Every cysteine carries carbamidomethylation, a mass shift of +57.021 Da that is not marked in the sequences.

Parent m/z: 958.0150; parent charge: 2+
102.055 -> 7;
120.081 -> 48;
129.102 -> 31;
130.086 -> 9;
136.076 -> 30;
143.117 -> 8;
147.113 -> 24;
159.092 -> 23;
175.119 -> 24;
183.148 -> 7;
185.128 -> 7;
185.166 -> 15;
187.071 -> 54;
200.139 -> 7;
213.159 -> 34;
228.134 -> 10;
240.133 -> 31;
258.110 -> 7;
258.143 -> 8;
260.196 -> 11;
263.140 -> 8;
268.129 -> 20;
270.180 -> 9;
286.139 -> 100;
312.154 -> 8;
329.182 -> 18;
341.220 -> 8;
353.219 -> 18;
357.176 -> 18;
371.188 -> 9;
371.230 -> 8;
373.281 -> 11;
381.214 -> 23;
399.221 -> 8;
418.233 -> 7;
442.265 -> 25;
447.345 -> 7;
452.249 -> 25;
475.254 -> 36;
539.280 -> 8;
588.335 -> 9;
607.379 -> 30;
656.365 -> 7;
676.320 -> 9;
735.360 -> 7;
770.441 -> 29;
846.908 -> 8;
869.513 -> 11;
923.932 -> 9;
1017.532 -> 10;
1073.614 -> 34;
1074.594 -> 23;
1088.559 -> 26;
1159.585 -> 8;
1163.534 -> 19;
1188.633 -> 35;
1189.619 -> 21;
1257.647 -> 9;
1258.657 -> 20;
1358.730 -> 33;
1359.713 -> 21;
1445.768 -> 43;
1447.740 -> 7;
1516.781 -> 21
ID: EGVLASGIDGFVYSFIIK, probability 99%
Modifications: none
Chemical formula: C91H139N19O26
Calculated monoisotopic mass: 1914.0139 Da
Intensity explained: 61%
Bonds covered: 13 of 17
Observed mass: 1914.015 Da
Order not shown by the fragments: E1-G2, G7-I8, G10-F11, S14-F15
Peaks accounted for: [(102.055, "a1"), (120.081, "imm(F)"), (129.102, "y1-H2O"), (130.086, "y1-NH3"), (136.076, "imm(Y)"), (147.113, "y1"), (185.128, "int(LA)"), (185.166, "int(VL-CO)"), (187.071, "b2"), (213.159, "int(VL)"), (258.143, "a3"), (260.196, "y2"), (263.140, "int(VY)"), (268.129, "b3-H2O"), (270.180, "int(GVL)"), (286.139, "b3"), (329.182, "int(LASG)"), (341.220, "int(GVLA)"), (371.230, "a4"), (373.281, "y3"), (381.214, "b4-H2O"), (399.221, "b4"), (452.249, "b5-H2O"), (539.280, "b6-H2O"), (607.379, "y5"), (770.441, "y6"), (869.513, "y7"), (1073.614, "y9"), (1188.633, "y10"), (1358.730, "y12"), (1445.768, "y13")]

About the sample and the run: This sample is of Homo sapiens origin. Sample details: material: ejaculated spermatozoa. The enzyme used for digestion was trypsin. Tandem mass spectra were obtained by HCD.